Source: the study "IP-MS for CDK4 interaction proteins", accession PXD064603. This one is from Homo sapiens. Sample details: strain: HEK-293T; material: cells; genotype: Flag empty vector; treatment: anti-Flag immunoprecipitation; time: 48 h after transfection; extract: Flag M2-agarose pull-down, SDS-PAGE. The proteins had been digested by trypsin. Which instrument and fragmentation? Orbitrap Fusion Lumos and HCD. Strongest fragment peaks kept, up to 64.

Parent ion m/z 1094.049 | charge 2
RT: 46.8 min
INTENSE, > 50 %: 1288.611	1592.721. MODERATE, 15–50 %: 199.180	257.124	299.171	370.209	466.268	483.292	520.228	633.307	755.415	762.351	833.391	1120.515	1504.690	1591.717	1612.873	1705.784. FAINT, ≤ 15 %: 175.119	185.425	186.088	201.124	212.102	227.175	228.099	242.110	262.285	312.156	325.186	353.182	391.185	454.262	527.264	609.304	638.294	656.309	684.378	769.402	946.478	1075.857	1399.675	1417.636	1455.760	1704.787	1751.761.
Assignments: 186.088 = AN internal, 199.180 = a2, 201.124 = LS internal, 227.175 = b2, 257.124 = ANA internal, 299.171 = IAN internal, 370.209 = IANA internal, 391.185 = y3, 466.268 = b5-NH3, 483.292 = b5, 520.228 = y4, 527.264 = PAC(+71.04)LA internal, 633.307 = y5, 656.309 = PAC(+71.04)LAE internal, 762.351 = y6, 833.391 = y7, 946.478 = y8, 1120.515 = y9, 1288.611 = y11, 1417.636 = y12, 1504.690 = y13, 1591.717 = y14, 1592.721 = y14 13C, 1704.787 = y15, 1705.784 = y15 13C
Proposed sequence: IIANALSSEPAC(+71.04)LAEIEEDK
Confidence: 75%
Other contenders: anything else 25%
Neutral mass: 2186.083 Da